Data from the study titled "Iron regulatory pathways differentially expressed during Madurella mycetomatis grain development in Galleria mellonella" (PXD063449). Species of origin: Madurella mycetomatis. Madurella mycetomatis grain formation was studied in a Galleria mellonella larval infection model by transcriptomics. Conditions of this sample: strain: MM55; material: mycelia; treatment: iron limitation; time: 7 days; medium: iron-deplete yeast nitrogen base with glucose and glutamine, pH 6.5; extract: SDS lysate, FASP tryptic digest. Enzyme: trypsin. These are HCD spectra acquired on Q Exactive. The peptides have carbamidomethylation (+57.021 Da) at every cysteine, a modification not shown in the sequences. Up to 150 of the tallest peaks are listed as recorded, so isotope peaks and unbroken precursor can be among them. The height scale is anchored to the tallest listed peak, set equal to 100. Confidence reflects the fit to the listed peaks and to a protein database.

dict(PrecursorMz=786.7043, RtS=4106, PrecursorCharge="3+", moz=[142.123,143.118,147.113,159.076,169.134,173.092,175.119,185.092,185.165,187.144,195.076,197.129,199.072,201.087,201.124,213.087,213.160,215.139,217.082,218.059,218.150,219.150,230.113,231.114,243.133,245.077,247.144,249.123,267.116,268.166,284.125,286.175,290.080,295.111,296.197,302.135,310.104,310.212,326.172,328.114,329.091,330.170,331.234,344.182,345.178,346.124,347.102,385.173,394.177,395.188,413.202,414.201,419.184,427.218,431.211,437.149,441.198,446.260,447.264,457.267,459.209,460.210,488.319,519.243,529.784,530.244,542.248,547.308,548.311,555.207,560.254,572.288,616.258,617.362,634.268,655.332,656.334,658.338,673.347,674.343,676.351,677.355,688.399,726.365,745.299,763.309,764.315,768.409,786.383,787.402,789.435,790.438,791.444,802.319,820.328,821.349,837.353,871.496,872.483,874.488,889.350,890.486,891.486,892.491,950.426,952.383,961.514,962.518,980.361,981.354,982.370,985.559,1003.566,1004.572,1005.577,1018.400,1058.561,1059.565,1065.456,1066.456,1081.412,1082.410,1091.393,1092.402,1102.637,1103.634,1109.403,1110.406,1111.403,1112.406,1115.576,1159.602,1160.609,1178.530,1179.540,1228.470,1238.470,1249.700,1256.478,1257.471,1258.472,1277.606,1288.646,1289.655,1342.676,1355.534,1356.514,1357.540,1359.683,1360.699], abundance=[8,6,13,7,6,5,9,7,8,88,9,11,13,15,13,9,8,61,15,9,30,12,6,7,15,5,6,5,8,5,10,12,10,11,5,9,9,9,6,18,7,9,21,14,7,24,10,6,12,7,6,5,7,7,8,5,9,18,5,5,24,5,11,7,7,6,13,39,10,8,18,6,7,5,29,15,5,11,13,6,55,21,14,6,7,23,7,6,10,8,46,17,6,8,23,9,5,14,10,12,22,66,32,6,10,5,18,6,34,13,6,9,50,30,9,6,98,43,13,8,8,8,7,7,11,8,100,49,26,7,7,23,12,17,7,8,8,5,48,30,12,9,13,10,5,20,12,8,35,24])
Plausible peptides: {"KSESSDEGCEFVLTIETDIAK": "very strong, 99%"}
Modifications: only the fixed ones
Formula: C99H160N24O40S
Precursor error: -1.4 ppm
Intensity explained: 55%
Bond coverage: 17 of 20
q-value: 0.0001
Stretches of unproven order: K1-E3
Annotation:
1109.403  b10
890.486  y8
676.351  y6
1003.566  y9
1110.406  b10 iso1
1256.478  b11
789.435  y7
547.308  y5
980.361  b9
891.486  y8 iso1
218.150  y2
1257.471  b11 iso1
1004.572  y9 iso1
634.268  b6
1111.403  b10 iso2
346.124  internal-ETD
459.209  internal-IETD
763.309  b7
820.328  b8
331.234  y3
677.355  y6 iso1
1355.534  b12
446.260  y4
328.114  internal-ETD-H2O
790.438  y7 iso1
217.082  internal-SE
243.133  internal-IE
344.182  internal-TIE
147.113  y1
201.124  y2-NH3
199.072  internal-SE-H2O
1258.472  b11 iso2
219.150  internal-FV-CO
1102.637  y10
658.338  y6-H2O
548.311  y5 iso1
290.080  internal-CE
347.102  internal-EGC
330.170  y6-NH3^2
985.559  y9-H2O
218.059  internal-GC
1005.577  y9 iso2
1238.470  b11-H2O
213.160  internal-VL
1081.412  a10
555.207  b10^2
185.165  internal-VL-CO
1228.470  a11
802.319  b8-H2O
1103.634  y10 iso1
1082.410  a10 iso1
764.315  b7 iso1
1091.393  b10-H2O
519.243  b5
345.178  b3
745.299  b7-H2O
329.091  internal-EGC-H2O
1112.406  b10 iso3
616.258  b6-H2O
1092.402  b10-H2O iso1
326.172  internal-TIE-H2O
791.444  y7 iso2
892.491  y8 iso2
247.144  internal-FV
1249.700  y11
173.092  b3^2
245.077  internal-DE
460.210  internal-IETD iso1
437.149  internal-CEF
457.267  internal-LTIE
447.264  y4 iso1
Likely interfering peptide: TIAETPSWAESLLR (2+, m/z 787.41): y1 175.119, b2 215.139, b3 286.175, y4 488.319, y5 617.362, y6 688.399, y8 961.514, y9 1058.561, y11 1288.646, y12 1359.683